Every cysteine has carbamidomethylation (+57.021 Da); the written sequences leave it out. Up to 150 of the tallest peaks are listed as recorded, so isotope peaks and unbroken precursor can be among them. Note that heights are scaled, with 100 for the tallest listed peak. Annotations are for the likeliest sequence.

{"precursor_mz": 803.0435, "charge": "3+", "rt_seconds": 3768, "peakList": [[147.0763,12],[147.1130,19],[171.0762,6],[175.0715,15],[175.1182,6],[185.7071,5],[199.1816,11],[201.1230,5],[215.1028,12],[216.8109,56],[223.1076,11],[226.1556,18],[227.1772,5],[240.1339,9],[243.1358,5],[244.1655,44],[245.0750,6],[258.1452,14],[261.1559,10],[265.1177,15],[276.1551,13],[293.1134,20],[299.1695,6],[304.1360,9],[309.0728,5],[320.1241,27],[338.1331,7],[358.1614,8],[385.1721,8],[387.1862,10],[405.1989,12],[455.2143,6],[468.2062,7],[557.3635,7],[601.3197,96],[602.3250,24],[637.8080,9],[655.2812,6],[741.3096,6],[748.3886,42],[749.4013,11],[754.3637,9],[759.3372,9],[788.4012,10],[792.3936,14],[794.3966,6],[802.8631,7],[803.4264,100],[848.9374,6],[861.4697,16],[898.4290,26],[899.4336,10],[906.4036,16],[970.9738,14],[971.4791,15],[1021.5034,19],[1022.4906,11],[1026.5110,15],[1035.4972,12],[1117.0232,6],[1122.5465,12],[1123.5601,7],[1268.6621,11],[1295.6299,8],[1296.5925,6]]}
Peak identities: y_1 +K (147.1130); y_2 +P (244.1655); y_8 (898.4290); y_9 +K (1026.5110); y_11 +LE (1268.6621); y_14++ +SEV (792.3936); y_15++ +L (848.9374); y_17++ +DE (970.9738); y_18++ +E (1035.4972); y_19++ +Y (1117.0232); b_2 +SS (175.0715); b_3 +Y (338.1331); y_2-H2O (226.1556); b_3-H2O (320.1241); a_2 (147.0763); int(DEL) (358.1614); y_8 isotope (899.4336); y_17++ isotope (971.4791)
Peptide call: SSYEDELSEVLEKPNDQAEPK
Chance of being right: 0.99
Alternatives: none close
Elemental formula: C102H159N25O42 | Calculated mass: 2406.1074 Da | Precursor error: +0.5 ppm | Share of listed intensity explained: 28% | Bond coverage: 10 of 20 | Measured neutral mass: 2406.109 Da | Termini: one end was not made by the enzyme

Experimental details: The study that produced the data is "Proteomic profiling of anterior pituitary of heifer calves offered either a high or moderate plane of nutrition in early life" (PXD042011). The sample is from Bos taurus. Recorded for this sample: material: anterior pituitary; time: 21 weeks of age. Proteolytic enzyme: trypsin. Which instrument and fragmentation? Q Exactive HF and HCD.